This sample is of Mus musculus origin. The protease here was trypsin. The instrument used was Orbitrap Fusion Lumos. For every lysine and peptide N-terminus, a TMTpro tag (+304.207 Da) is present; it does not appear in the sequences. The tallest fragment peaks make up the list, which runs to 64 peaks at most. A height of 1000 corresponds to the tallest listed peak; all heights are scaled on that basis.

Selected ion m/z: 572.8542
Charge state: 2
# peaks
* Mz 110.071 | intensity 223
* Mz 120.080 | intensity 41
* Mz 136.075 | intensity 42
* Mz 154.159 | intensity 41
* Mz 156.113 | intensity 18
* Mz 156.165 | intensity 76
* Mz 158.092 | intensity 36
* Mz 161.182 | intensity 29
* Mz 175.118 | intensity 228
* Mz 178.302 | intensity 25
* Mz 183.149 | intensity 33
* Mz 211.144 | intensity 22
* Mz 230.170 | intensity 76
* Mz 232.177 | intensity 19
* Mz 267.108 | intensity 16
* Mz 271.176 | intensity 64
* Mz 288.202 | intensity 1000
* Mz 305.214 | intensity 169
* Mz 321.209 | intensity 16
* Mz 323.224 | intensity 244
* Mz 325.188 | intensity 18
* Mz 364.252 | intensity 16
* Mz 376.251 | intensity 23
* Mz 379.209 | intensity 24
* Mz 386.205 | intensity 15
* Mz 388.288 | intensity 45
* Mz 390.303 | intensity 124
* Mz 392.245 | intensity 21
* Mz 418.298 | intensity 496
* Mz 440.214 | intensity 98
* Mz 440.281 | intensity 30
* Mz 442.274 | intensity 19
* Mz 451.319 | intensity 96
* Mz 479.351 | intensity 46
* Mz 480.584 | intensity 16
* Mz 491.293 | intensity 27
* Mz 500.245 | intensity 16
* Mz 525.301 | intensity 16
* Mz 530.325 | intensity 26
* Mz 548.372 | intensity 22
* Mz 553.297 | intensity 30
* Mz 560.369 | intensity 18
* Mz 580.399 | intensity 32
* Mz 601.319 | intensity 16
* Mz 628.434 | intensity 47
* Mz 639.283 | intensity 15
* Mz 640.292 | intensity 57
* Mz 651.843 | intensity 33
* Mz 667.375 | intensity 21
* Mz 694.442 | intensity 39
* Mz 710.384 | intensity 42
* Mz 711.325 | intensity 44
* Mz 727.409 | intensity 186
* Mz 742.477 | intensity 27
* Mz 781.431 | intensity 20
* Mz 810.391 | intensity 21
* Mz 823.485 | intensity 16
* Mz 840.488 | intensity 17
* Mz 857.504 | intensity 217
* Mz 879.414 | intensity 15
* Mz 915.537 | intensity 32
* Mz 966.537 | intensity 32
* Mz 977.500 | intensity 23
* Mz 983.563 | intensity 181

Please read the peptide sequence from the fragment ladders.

The precursor at m/z 572.8542, charge 2+, has a neutral mass of 1143.694 Da.

y fragments, read from the C-terminus, starting with one water and one proton (19.018):
y1 175.118: +156.100 = R
y2 288.202: +113.084 = L/I
y(n) 727.409: +439.207 = unidentified residues
Subtract the last y ion from the whole peptide (MH+): 417.29 = L/I with the terminal +304.21

From a start of one proton (1.007), the b ions read from the N-terminal end:
b1 418.298: +417.291 = L/I with the terminal +304.21
b3 628.434: +210.136 = a gap that fits L/I + P (order open)
b4 742.477: +114.043 = N
b5 857.504: +115.027 = D
Delta (MH+ - H2O - last b): 269.19 = a gap that fits L/I + R (order open)

That gives L<gap 210.136>NDLR; these steps do not settle the rest. Read L as L or I.

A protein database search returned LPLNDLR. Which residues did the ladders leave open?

Gap 210.136 -> PL (210.137)
Its calculated mass is 1143.694 Da, and the precursor gives 1143.694.

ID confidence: 0.95
Assigned peaks: 158.092 (y1-NH3+) | 175.118 (y1+) | 183.149 (int. PL-CO) | 211.144 (int. PL) | 271.176 (y2-NH3+) | 288.202 (y2+) | 305.214 (intact tag) | 325.188 (int. PLN) | 386.205 (y3-NH3+) | 390.303 (a1+) | 418.298 (b1+) | 440.214 (int. PLND) | 500.245 (y4-NH3+) | 553.297 (int. PLNDL) | 628.434 (b3+) | 710.384 (y6-NH3+) | 727.409 (y6+) | 742.477 (b4+) | 857.504 (b5+)